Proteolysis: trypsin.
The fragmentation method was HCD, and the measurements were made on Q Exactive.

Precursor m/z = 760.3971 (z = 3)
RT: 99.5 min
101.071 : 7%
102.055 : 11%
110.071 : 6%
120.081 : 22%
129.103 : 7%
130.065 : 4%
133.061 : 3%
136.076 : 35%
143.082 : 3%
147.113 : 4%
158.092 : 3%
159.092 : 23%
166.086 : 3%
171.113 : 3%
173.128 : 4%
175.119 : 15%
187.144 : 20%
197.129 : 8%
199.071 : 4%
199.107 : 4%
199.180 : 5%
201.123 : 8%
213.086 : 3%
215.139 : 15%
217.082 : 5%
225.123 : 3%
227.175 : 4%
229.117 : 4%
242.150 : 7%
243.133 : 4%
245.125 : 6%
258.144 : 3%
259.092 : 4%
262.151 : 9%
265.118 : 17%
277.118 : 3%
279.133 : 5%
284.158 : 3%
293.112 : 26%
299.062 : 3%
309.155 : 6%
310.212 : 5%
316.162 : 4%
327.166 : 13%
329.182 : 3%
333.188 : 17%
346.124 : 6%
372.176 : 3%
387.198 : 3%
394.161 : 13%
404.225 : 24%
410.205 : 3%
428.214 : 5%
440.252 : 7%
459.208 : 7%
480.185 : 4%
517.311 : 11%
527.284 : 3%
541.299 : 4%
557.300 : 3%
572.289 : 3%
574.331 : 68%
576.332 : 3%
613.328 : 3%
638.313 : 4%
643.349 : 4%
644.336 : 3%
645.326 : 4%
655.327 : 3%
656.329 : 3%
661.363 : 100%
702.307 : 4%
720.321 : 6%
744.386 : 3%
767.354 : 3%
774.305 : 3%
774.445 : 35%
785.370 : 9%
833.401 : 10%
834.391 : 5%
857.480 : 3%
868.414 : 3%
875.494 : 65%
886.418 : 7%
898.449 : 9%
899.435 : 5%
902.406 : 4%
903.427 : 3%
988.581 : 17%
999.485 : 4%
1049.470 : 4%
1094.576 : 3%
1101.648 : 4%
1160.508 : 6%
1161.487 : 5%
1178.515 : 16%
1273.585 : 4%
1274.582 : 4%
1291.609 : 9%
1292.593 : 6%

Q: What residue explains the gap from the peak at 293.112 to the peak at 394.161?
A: The gap equals 101.049 and corresponds to threonine (T), which has a residue mass of 101.048.

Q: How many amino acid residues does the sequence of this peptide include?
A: 21 residues long.

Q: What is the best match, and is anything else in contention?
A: YETPTQLSEELITLSGLAASR (0.99)

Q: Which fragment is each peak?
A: [(101.071, "imm. Q"), (102.055, "imm. E"), (136.076, "imm. Y"), (143.082, "int AA"), (158.092, "y1-NH3"), (171.113, "int GL"), (173.128, "int LS-CO"), (175.119, "y1"), (187.144, "int IT-CO"), (197.129, "int IT-H2O"), (199.071, "int SE-H2O"), (199.107, "int TP"), (199.180, "int LI-CO"), (201.123, "int LS"), (215.139, "int IT"), (217.082, "int SE"), (225.123, "int EL-H2O"), (227.175, "int LI"), (242.150, "int QL"), (243.133, "int EL"), (245.125, "y2-NH3"), (258.144, "int LSG"), (259.092, "int EE"), (262.151, "y2"), (265.118, "a2"), (293.112, "b2"), (309.155, "int PTQ-H2O"), (316.162, "y3-NH3"), (327.166, "int PTQ"), (329.182, "int QLS"), (333.188, "y3"), (346.124, "int SEE"), (372.176, "int EEL"), (387.198, "y4-NH3"), (394.161, "b3"), (404.225, "y4"), (428.214, "int TPTQ"), (440.252, "int PTQL"), (459.208, "int LSEE"), (517.311, "y5"), (527.284, "int PTQLS"), (557.300, "y6-NH3"), (574.331, "y6"), (643.349, "y7-H2O"), (644.336, "y7-NH3"), (656.329, "int PTQLSE"), (661.363, "y7"), (702.307, "b6-H2O"), (720.321, "b6"), (774.445, "y8"), (833.401, "b7"), (857.480, "y9-H2O"), (875.494, "y9"), (988.581, "y10"), (1049.470, "b9"), (1160.508, "b10-H2O"), (1161.487, "b10-NH3"), (1178.515, "b10"), (1273.585, "b11-H2O"), (1274.582, "b11-NH3"), (1291.609, "b11")]

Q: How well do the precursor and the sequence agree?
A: A theoretical m/z of 760.3970 puts the error at +0.1 ppm.